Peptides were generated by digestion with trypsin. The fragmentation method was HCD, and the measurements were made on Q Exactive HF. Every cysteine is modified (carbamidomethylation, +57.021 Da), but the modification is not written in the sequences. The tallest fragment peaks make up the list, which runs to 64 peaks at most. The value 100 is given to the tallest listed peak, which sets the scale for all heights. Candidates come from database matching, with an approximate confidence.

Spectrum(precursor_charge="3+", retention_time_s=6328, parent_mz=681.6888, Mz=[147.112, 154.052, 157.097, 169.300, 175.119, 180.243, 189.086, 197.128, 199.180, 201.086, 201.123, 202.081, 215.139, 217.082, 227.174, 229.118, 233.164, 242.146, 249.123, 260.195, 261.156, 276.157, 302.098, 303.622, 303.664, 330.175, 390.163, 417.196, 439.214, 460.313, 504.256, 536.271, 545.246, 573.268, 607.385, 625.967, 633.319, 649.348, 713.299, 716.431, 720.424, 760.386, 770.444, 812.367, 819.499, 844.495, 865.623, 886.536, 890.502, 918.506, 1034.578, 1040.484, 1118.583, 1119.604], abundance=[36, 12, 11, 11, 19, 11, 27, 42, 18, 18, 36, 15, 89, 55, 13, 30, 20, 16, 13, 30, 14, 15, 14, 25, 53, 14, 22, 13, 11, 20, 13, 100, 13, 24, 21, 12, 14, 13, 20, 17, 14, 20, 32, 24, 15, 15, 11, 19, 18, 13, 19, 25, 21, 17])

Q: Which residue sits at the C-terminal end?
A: Lysine [K].

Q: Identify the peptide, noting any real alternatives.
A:
1) NM[+15.9949]GAHSVVLDLLQIPYEK | almost certain, 99%

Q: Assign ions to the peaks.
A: y1 = 147.112 | y2 = 276.157 | y3 = 439.214 | y4 = 536.271 | y5 = 649.348 | y7 = 890.502 | y9 = 1118.583 | b7 = 713.299 | b8 = 812.367 | b10 = 1040.484 | y6-NH3 = 760.386 | internal PYE = 390.163

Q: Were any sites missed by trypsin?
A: Missed cleavages: none.

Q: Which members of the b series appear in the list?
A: b7, b8 and b10.

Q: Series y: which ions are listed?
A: y1, y2, y3, y4, y5, y7 and y9.

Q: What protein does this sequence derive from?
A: Inositol 1,4,5-trisphosphate-gated calcium channel ITPR2 (ITPR2, Q14571, Homo sapiens), residues 1209 to 1226.